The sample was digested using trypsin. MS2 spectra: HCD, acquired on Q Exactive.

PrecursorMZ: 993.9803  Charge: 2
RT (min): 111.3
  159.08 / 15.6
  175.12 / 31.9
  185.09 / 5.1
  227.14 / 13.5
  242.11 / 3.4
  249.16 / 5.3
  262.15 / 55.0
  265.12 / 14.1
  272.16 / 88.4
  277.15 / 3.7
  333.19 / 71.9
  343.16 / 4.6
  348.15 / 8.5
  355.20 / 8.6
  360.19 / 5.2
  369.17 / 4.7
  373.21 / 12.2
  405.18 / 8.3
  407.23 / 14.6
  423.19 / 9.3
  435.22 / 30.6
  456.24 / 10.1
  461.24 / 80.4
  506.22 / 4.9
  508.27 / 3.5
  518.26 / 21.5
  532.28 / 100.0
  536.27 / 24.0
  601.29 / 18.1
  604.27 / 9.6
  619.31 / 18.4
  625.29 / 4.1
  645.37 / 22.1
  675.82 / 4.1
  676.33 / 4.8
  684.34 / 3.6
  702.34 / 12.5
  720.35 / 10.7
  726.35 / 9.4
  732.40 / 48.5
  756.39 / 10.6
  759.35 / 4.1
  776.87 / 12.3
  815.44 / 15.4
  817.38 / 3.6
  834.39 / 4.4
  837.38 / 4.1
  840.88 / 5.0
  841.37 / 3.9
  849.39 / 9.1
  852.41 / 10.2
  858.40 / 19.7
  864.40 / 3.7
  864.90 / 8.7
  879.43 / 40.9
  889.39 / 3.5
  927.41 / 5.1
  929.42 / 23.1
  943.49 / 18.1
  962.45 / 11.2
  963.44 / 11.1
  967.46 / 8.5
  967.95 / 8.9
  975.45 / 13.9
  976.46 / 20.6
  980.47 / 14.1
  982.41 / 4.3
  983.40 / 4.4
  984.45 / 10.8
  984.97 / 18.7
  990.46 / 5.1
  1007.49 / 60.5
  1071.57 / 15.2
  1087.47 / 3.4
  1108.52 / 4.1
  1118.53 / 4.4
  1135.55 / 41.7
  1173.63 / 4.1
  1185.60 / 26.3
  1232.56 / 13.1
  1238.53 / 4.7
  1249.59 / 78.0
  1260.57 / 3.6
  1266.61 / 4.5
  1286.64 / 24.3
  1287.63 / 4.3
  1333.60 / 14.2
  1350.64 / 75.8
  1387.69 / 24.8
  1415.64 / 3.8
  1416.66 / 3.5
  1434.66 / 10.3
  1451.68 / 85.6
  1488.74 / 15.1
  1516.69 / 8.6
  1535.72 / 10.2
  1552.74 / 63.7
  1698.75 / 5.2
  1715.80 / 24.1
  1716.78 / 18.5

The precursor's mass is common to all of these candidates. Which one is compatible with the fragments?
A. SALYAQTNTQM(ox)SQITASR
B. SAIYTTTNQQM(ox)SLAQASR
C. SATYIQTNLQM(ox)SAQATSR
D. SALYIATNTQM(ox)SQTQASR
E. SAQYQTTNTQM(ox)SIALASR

Choose B, SAIYTTTNQQM(ox)SLAQASR.

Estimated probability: 99%
Fragment assignments: 175.12 y1; 262.15 y2; 333.19 y3; 461.24 y4; 532.28 y5; 645.37 y6; 732.40 y7; 879.43 y8; 1007.49 y9; 1135.55 y10; 1249.59 y11; 625.29 y11^2+; 1350.64 y12; 675.82 y12^2+; 1451.68 y13; 726.35 y13^2+; 1552.74 y14; 776.87 y14^2+; 1715.80 y15; 858.40 y15^2+; 159.08 b2; 272.16 b3; 435.22 b4; 536.27 b5; 852.41 b8; 980.47 b9; 1108.52 b10; 815.44 y8-CH4SO; 943.49 y9-CH4SO; 990.46 y9-NH3; 1185.60 y11-CH4SO; 1232.56 y11-NH3; 1286.64 y12-CH4SO; 1333.60 y12-NH3; 1387.69 y13-CH4SO; 1434.66 y13-NH3; 1535.72 y14-NH3; 1698.75 y15-NH3; 849.39 y15-H2O^2+; 518.26 b5-H2O; 619.31 b6-H2O; 720.35 b7-H2O; 834.39 b8-H2O; 962.45 b9-H2O; 963.44 b9-NH3; 1238.53 b11-NH3; 407.23 a4; 508.27 a5; 984.97 prec-H2O^2+; 249.16 IY-CO internal; 265.12 YT internal; 277.15 IY internal; 676.33 y12^2+ M+1